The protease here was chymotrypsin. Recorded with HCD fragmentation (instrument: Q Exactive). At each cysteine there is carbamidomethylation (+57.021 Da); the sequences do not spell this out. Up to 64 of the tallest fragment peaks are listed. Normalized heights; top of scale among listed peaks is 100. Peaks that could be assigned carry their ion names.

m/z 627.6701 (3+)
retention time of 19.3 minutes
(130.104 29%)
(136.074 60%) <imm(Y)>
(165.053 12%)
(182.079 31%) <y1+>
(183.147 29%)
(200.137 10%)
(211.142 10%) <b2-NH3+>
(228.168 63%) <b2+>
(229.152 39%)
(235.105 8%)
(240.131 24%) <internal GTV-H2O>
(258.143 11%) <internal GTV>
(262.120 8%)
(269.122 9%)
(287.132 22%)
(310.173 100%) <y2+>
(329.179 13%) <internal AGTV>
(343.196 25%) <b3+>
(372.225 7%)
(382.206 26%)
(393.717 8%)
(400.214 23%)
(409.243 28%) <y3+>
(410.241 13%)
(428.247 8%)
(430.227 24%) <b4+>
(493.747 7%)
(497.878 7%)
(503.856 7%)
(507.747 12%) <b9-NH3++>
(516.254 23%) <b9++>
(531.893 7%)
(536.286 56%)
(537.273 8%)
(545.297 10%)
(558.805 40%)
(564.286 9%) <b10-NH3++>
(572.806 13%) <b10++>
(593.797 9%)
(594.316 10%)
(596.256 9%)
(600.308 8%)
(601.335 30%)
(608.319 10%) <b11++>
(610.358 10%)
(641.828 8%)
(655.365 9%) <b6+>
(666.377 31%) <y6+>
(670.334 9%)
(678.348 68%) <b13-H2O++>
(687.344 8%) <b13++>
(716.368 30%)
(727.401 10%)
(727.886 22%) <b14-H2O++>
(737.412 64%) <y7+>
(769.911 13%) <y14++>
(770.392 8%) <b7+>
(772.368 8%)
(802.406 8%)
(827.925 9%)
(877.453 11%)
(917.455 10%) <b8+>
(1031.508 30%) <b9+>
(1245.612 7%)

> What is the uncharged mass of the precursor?
The expression (m/z − 1.00728) × 3 evaluates to 1879.988 Da.

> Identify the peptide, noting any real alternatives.
KVDSPKN(+0.98)FNIAGTVVKY, probability 0.95

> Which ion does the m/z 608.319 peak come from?
The peak at m/z 608.319 is the ion b11++, which here means the first 11 residues (KVDSPKNFNIA), charge 2+.

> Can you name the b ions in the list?
b2, b3, b4, b6, b7, b8, b9, b10, b11 and b13.